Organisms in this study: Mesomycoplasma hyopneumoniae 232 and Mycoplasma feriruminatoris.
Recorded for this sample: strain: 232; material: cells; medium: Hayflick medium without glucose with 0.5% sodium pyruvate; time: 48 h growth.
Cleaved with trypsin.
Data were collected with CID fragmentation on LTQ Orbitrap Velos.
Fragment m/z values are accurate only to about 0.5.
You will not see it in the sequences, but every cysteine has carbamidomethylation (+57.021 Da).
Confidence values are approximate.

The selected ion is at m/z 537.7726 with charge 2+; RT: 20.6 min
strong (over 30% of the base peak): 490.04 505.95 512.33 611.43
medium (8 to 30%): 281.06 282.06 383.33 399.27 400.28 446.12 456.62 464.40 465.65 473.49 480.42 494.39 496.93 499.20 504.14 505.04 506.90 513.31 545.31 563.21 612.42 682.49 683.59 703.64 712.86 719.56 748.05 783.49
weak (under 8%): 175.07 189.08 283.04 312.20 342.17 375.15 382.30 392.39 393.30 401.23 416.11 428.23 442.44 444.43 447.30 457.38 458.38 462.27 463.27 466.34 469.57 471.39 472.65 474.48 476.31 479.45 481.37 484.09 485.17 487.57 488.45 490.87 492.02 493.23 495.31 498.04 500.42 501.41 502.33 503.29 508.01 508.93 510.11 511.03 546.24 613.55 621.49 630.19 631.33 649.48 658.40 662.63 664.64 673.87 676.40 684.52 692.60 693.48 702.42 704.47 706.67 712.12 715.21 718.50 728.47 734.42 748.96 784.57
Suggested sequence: SGM[Oxidation]TAVISHR [high, 99%]
Precursor mass error: +1.7 ppm; Cleavages seen: 7 of 9; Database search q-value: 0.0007; Organism: Mesomycoplasma hyopneumoniae
Peak labels: 175.07 (y1), 312.20 (y2), 375.15 (b4-H2O), 399.27 (y3), 400.28 (y3 13C), 446.12 (b5-H2O), 447.30 (b5-H2O 13C), 494.39 (y4-H2O or y9++), 512.33 (y4), 513.31 (y4 13C), 545.31 (b6-H2O), 546.24 (b6-H2O 13C), 563.21 (b6), 611.43 (y5), 612.42 (y5 13C), 658.40 (b7-H2O), 676.40 (b7), 682.49 (y6), 783.49 (y7), 784.57 (y7 13C)